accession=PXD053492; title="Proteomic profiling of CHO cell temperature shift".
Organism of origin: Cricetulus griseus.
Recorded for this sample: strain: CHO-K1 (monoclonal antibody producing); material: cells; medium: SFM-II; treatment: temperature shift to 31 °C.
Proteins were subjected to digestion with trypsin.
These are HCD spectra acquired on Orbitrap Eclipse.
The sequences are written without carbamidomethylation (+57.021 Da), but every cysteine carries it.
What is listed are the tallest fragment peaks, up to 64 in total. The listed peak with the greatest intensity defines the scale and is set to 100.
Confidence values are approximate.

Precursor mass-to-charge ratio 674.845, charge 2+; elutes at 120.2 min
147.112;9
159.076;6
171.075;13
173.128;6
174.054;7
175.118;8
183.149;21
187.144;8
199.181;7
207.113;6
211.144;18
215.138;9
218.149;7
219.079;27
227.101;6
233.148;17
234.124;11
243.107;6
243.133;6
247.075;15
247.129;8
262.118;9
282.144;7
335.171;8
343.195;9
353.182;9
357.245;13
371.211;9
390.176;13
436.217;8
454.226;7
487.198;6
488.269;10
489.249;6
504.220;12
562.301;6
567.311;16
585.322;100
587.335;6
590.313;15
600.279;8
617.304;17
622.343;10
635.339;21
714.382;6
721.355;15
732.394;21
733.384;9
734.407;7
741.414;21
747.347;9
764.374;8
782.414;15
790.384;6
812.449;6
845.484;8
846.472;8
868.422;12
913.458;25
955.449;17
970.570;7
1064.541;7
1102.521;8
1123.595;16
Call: NFQNIFPPSATL
Estimated confidence: very strong, 99%
Modified residues: none | Chemical formula: C63H93N15O18 | Calculated monoisotopic mass: 1347.6823 Da | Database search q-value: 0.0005 | Neutral mass: 1347.675 Da | Peptide ends: one end was not made by the enzyme | Order taken from the database: N1-F2, P8-A10, T11-L12
What each peak is: 233.148: y2, 488.269: y5, 585.322: y6, 732.394: y7, 845.484: y8, 262.118: b2, 390.176: b3, 504.220: b4, 617.304: b5, 764.374: b6, 215.138: y2-H2O, 567.311: y6-H2O, 714.382: y7-H2O, 487.198: b4-NH3, 600.279: b5-NH3, 747.347: b6-NH3, 234.124: a2, 282.144: PPS internal, 353.182: PPSA internal, 454.226: PPSAT internal